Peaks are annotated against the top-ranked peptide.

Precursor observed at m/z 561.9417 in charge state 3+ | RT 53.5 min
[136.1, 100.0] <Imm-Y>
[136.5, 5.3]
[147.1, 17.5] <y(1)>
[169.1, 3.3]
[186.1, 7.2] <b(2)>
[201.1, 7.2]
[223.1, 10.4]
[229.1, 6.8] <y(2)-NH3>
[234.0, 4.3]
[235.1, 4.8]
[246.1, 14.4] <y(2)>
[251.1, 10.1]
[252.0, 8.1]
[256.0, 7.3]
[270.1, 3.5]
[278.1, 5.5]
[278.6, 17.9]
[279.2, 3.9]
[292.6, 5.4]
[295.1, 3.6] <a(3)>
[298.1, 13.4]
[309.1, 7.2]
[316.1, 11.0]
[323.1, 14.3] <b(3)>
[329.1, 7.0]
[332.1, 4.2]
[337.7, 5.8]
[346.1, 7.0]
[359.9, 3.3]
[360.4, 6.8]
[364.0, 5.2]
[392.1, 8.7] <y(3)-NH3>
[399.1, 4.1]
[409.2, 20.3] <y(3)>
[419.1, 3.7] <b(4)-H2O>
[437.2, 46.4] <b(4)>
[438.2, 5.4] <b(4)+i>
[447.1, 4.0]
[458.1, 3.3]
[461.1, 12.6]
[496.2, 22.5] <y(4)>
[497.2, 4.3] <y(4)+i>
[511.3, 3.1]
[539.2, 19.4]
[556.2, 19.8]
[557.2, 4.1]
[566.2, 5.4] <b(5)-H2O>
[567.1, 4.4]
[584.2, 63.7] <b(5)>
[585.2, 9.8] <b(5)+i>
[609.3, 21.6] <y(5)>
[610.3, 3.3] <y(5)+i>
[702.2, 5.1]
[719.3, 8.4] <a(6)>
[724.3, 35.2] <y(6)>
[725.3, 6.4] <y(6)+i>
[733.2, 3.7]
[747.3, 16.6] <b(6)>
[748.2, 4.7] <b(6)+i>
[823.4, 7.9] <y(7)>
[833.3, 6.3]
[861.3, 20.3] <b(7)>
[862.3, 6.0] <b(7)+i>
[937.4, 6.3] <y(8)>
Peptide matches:
1) (+57.02)-AGHNFYNVDLSYVK: 75%
2) none of these: 25%
Precursor neutral mass: 1682.803 Da

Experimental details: Proteins were subjected to digestion with trypsin. The spectra were recorded with HCD fragmentation. Fragment tolerance: 0.5 m/z.